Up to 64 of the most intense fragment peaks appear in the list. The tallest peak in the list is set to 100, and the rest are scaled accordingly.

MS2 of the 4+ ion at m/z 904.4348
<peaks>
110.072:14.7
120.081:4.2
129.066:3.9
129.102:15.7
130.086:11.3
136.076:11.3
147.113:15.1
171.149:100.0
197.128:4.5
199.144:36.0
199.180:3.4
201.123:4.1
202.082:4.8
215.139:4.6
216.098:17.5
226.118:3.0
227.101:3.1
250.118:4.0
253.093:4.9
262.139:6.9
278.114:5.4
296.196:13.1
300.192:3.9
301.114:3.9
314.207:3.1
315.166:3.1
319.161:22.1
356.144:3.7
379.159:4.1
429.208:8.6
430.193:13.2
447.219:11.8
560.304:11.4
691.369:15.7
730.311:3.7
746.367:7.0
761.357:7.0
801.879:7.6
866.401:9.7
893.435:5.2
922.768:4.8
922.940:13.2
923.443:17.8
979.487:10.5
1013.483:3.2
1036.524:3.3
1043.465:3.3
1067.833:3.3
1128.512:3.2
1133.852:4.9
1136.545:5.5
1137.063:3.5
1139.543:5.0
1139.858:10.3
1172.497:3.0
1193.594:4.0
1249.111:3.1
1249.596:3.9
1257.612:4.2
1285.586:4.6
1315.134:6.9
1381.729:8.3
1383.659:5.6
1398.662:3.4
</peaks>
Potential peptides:
#1 VVTNYNSAHDQNSNLLIEYFRNEFGEIQGDK, probability 0.99
Modifications: none
Mass error: +0.8 ppm
Protein: Protein-glutamine gamma-glutamyltransferase 2 (TGM2, P21980)
Protein positions: 297-327
Neutral mass: 3613.710 Da
Labelled peaks:
| m/z | ion |
|---|---|
| 171.149 | a2 |
| 199.144 | b2 |
| 319.161 | y3 |
| 923.443 | y15^2 iso1 |
| 216.098 | internal-TN |
| 129.102 | y1-18 |
| 147.113 | y1 |
| 110.072 | Imm-H |
| 430.193 | y4-17 |
| 922.940 | y15^2 |
| 447.219 | y4 |
| 560.304 | y5 |
| 130.086 | y1-17 |
| 136.076 | Imm-Y |
| 979.487 | y16^2 |
| 866.401 | y14^2 |
| 429.208 | y4-18 |
| 801.879 | y13^2 |
| 746.367 | y7 |
| 1315.134 | y22^2 |
| 262.139 | y2 |
| 1383.659 | y23^2 |
| 278.114 | internal-NY |
| 893.435 | y8 |
| 253.093 | internal-HD |
| 922.768 | y23^3 |
| 202.082 | internal-NS |
| 1257.612 | y21^2 |
| 120.081 | Imm-F |
| 379.159 | internal-TNY |
| 201.123 | internal-VT |
| 1193.594 | y20^2 |
| 250.118 | internal-NY-28 |
| 301.114 | internal-QGD |
| 300.192 | b3 |
| 1067.833 | y27^3 |
| 1013.483 | y26^3 |
| 1249.111 | y21-17^2 |
| 315.166 | internal-VTN |

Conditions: Sample source (organism): Homo sapiens. Sample conditions: strain: SW480; material: cells; health: colon carcinoma; treatment: KP1339; extract: cytoplasmic fraction; method: Q Exactive shotgun proteomics. The peptides come from proteins digested with trypsin. Precursors were fragmented using HCD.